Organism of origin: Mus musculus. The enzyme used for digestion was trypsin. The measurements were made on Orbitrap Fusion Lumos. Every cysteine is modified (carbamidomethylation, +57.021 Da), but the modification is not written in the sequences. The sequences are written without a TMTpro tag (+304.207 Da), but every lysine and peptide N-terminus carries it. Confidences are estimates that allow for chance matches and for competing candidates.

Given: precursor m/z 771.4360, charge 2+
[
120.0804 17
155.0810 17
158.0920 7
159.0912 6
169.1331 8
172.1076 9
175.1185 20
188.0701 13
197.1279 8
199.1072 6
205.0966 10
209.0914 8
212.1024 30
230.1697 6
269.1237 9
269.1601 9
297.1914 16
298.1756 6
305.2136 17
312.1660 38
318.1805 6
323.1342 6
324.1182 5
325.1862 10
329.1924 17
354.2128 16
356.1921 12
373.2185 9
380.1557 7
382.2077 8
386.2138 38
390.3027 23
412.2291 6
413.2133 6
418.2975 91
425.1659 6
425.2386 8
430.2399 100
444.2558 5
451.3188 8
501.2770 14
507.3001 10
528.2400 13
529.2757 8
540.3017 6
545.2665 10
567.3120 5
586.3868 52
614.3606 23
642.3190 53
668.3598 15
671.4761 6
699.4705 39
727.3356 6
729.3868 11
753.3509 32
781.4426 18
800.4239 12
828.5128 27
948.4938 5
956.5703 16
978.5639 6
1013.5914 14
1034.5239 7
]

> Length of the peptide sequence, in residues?
Its length is 12 residues.

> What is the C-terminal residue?
Tryptophan [W].

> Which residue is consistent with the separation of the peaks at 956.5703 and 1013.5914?
Observed difference: 57.0211. Matching residue: glycine (G). Residue mass: 57.0215.

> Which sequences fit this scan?
  LPALEQGPGGLW - 0.99

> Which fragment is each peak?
{"159.0912": "Imm-W", "205.0966": "y1", "212.1024": "internal GPG", "269.1237": "internal GPGG", "305.2136": "whole tag", "318.1805": "y2", "325.1862": "internal PGGL", "390.3027": "a1", "418.2975": "b1", "529.2757": "y5", "586.3868": "b3", "671.4761": "a4", "699.4705": "b4", "828.5128": "b5", "956.5703": "b6", "1013.5914": "b7"}

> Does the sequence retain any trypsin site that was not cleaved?
Count: 0.